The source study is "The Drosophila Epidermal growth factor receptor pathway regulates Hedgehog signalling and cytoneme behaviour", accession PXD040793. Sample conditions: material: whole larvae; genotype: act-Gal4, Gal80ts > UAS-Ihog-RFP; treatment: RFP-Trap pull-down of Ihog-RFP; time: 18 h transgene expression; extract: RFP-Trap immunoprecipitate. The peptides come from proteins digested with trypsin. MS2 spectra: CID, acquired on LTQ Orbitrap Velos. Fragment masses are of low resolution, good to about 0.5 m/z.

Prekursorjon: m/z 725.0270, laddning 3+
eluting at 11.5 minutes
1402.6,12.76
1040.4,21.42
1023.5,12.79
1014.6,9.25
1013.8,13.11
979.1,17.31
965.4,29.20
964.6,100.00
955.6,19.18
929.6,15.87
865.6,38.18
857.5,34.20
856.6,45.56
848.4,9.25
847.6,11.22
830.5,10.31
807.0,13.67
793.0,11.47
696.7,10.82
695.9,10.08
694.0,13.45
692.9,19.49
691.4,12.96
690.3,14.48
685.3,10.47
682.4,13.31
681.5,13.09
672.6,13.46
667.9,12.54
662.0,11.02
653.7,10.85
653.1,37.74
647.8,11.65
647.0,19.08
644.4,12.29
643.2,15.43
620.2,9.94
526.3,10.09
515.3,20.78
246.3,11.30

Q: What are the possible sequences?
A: {"SEVKQEQEAEEDKKPGDVK": "very high, 99%"}

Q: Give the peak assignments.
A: b17++ (964.6) | y15-H2O++ (856.6) | y15++ (865.6) | y17+++ (653.1) | y5 (515.3) | b12-H2O++ (692.9) | b17-H2O++ (955.6) | y17++ (979.1) | y16++ (929.6) | y6 (643.2) | b18++ (1013.8) | b12 (1402.6) | y2 (246.3) | y16+++ (620.2)

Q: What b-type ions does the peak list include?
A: b12, b17 and b18.

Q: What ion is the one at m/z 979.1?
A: Peak m/z 979.1 -> y17++: the last 17 residues (VKQEQEAEEDKKPGDVK), charge 2+.

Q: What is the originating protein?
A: Chromodomain-helicase-DNA-binding protein Mi-2 homolog (Mi-2, O97159), residues 1590 to 1608 (other genes whose proteins hold it: 1).

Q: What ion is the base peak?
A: That's b17++ at m/z 964.6, in other words the first 17 residues (SEVKQEQEAEEDKKPGD), charge 2+.